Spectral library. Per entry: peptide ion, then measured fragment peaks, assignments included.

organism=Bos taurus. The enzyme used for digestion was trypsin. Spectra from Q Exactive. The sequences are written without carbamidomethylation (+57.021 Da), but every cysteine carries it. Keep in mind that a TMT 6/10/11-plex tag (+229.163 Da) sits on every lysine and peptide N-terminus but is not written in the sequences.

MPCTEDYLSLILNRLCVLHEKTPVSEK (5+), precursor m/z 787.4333
#1 102.055	11 E immonium
#2 110.071	13 H immonium
#3 116.016	5
#4 119.049	7
#5 120.081	14
#6 136.075	100 Y immonium
#7 156.122	6
#8 159.091	5
#9 173.128	5 int LS-CO
#10 175.118	6
#11 185.091	8
#12 201.123	5 int LS
#13 212.102	6
#14 213.086	17 int TE-H2O
#15 230.169	51 intact tag
#16 231.097	4 int TE
#17 245.076	5 int ED
#18 248.180	6
#19 251.101	7
#20 263.138	4
#21 305.664	9
#22 314.669	7
#23 333.215	5 a(1)
#24 346.124	7 int TED
#25 361.209	27 b(1)
#26 376.274	14 y(1)
#27 386.259	27
#28 427.697	7
#29 471.348	19
#30 473.325	7
#31 505.309	4
#32 527.283	5
#33 592.350	9 y(3)
#34 603.205	5 int PCTED
#35 618.292	14 b(3)
#36 623.889	8 y(7)^2
#37 683.426	5
#38 688.412	8 y(8)^2
#39 719.336	9 b(4)
#40 756.765	4 y(15)^3
#41 756.940	10 y(9)^2
#42 757.439	10 y(9)^2 M+1
#43 789.470	6
#44 794.461	12 y(16)^3
#45 808.441	4
#46 808.643	5
#47 808.844	7
#48 813.479	4 y(10)^2
#49 832.153	14 y(17)^3
#50 848.383	4 b(5)
#51 869.848	12 y(18)^3
#52 889.515	4 y(6)
#53 898.860	45 y(19)^3
#54 904.242	6
#55 904.499	6
#56 936.560	12 y(20)^3
#57 957.776	4
#58 963.408	37 b(6)
#59 990.911	5 y(21)^3
#60 1010.300	5
#61 1010.551	8
#62 1010.801	8
#63 1029.256	5 y(22)^3
#64 1126.467	12 b(7)
Match probability: 0.99

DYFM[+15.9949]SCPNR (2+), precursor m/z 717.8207
#1 110.072	16
#2 112.087	5 R-NH3 immonium
#3 120.081	5 F immonium
#4 133.043	7 C(cam) immonium
#5 136.076	7 Y immonium
#6 158.092	5 y(1)-NH3
#7 173.150	4
#8 175.119	20 y(1)
#9 175.156	4
#10 186.153	4
#11 188.159	7
#12 212.103	5
#13 229.131	3
#14 229.166	4
#15 230.170	63 intact tag
#16 248.181	28
#17 272.135	5 y(2)-NH3
#18 273.212	6
#19 317.202	3 a(1)
#20 330.235	3
#21 344.216	4
#22 345.197	17 b(1)
#23 352.162	5
#24 358.229	5
#25 369.188	12 y(3)-NH3
#26 376.276	18
#27 386.214	6 y(3)
#28 440.226	3
#29 473.255	16
#30 480.265	9 a(2)
#31 489.357	5
#32 502.280	4
#33 508.261	9 b(2)
#34 546.246	5 y(4)
#35 556.328	4
#36 627.334	17 a(3)
#37 633.276	4 y(5)
#38 637.352	3
#39 641.246	3
#40 655.329	8 b(3)
#41 657.311	3
#42 657.449	9
#43 665.346	4
#44 674.386	5
#45 674.882	6
#46 676.814	3
#47 677.310	5
#48 685.317	5
#49 685.821	100 parent-CH4SO^2
#50 709.414	6
#51 709.908	14
#52 738.363	5 b(4)-CH4SO
#53 779.388	8
#54 825.391	3
#55 863.380	4 y(7)-CH4SO
#56 947.476	4
#57 957.428	4
#58 964.493	11
#59 985.425	4 b(6)-CH4SO
#60 1026.445	9 y(8)-CH4SO
#61 1141.473	3
#62 1213.510	11
#63 1278.709	7
#64 1280.685	5
Match probability: 0.99